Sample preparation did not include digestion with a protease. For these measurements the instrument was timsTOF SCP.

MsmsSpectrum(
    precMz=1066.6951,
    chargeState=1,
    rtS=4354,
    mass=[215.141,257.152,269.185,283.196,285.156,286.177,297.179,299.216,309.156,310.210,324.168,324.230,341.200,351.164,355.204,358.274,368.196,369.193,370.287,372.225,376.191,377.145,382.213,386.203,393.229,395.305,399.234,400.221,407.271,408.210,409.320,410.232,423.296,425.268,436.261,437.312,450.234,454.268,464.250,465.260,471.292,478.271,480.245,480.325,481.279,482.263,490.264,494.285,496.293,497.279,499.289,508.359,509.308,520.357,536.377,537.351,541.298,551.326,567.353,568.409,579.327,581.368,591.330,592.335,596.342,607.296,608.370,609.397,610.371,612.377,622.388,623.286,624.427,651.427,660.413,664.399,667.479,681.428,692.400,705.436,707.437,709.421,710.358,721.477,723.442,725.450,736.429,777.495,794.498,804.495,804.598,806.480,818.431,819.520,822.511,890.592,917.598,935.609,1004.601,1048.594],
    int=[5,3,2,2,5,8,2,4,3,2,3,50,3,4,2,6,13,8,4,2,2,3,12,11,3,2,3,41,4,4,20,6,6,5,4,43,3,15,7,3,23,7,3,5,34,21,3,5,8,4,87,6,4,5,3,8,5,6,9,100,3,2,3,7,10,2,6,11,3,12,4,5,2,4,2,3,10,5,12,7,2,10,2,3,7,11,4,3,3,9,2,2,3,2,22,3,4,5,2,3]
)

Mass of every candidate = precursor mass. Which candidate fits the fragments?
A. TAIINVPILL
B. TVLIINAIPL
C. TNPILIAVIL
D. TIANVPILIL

D.

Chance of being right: 0.99
Fragment ions: 358.27 y3, 568.41 y5, 667.48 y6, 215.14 b2, 286.18 b3, 400.22 b4, 499.29 b5, 596.34 b6, 709.42 b7, 822.51 b8, 481.28 b5-H2O, 482.26 b5-NH3, 692.40 b7-NH3, 804.50 b8-H2O, 372.23 a4, 471.29 a5, 681.43 a7, 285.16 internal ANV, 310.21 internal VPI, 324.23 internal PIL, 382.21 internal ANVP, 423.30 internal VPIL, 437.31 internal PILI